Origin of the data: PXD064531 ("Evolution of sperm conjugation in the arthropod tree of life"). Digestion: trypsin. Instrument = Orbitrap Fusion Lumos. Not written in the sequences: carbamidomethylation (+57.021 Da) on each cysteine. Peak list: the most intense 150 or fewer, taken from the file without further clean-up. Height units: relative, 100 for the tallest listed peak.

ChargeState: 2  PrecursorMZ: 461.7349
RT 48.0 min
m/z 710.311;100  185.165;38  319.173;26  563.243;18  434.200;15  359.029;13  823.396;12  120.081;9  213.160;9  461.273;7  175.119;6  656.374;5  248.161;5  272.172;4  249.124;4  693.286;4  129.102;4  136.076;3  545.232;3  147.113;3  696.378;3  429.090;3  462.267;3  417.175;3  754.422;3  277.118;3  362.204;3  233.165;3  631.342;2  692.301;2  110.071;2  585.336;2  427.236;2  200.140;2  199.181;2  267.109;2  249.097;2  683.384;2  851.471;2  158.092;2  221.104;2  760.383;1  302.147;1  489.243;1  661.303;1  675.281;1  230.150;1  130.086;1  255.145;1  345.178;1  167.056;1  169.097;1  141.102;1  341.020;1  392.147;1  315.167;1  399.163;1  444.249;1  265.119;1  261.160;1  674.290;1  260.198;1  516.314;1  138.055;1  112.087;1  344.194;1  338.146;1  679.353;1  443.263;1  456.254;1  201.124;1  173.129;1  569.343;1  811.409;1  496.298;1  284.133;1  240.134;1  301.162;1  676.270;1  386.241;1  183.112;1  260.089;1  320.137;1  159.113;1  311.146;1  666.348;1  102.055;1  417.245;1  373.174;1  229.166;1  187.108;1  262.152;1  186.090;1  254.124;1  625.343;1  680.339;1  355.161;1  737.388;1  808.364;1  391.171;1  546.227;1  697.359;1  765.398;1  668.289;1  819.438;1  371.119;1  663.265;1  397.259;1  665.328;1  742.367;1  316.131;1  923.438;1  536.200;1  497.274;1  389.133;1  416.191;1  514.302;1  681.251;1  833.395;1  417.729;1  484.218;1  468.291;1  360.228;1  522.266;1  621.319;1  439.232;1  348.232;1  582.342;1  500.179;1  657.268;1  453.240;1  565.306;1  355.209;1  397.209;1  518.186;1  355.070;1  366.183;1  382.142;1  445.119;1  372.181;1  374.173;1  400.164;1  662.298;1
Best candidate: VIFEDGSR
Estimated confidence: confident
Calculated monoisotopic mass: 921.4556 Da | Explained intensity: 66% | Bond coverage: 7 of 7 | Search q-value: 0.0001 | Measured neutral mass: 921.455 Da | Order taken from the database: none
Matched peaks: 175.119 [y_1], 262.152 [y_2], 319.173 [y_3], 434.200 [y_4], 563.243 [y_5], 710.311 [y_6], 823.396 [y_7], 213.160 [b_2], 360.228 [b_3], 158.092 [y_1-NH3], 301.162 [y_3-H2O], 302.147 [y_3-NH3], 416.191 [y_4-H2O], 417.175 [y_4-NH3], 545.232 [y_5-H2O], 692.301 [y_6-H2O], 693.286 [y_6-NH3], 185.165 [a_2], 233.165 [IF-CO internal], 249.124 [FE-CO internal], 260.089 [DGS internal], 261.160 [IF internal], 277.118 [FE internal], 389.133 [EDGS internal], 392.147 [FED internal], 102.055 [imm(E)], 112.087 [imm(R-NH3)], 120.081 [imm(F)]
Another precursor seems to contribute: EHAALEPR (2+), giving 267.109 [b_2], 272.172 [y_2], 338.146 [b_3], 514.302 [y_4], 522.266 [b_5], 585.336 [y_5], 656.374 [y_6]